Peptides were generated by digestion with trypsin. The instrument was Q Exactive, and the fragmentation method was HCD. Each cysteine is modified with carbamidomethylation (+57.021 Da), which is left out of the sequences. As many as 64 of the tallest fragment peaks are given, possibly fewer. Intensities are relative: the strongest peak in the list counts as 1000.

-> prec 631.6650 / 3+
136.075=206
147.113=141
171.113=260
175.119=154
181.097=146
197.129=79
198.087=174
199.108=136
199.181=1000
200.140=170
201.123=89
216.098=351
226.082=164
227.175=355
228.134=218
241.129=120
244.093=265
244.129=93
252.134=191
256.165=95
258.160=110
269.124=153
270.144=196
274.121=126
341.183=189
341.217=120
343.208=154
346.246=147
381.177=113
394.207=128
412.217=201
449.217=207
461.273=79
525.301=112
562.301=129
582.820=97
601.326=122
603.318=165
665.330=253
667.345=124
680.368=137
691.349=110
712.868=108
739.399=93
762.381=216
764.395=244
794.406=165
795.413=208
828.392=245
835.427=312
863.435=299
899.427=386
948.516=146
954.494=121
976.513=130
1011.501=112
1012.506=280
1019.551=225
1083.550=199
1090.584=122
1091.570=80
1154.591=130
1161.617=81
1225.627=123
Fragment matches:
y1	147.11
y3	346.25
y4	461.27
y6	665.33
y7	828.39
y8	899.43
y9	1012.51
y10	1083.55
y11	1154.59
y12	1225.63
b2	227.18
b3	341.22
b7	739.40
y2-18	200.14
y2-17	201.12
y7-64	764.40
y8-64	835.43
y9-64	948.52
y10-64	1019.55
y11-64	1090.58
a2	199.18
internal TAA	244.13
internal PTA-18	252.13
internal AAL	256.17
internal PTA	270.14
internal PTAA	341.18
internal PTAAA	412.22
internal PTAAAL	525.30
Imm-Y	136.08
Proposed sequence: IINEPTAAALAYGM[+15.9949]DKAK [99%]
Mods: oxidation on M14
Theoretical neutral mass: 1891.9713 Da
Cleavages seen: 12 of 17
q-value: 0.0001
Residues whose order the peaks leave open: E4-T6, G13-M14, K16-A17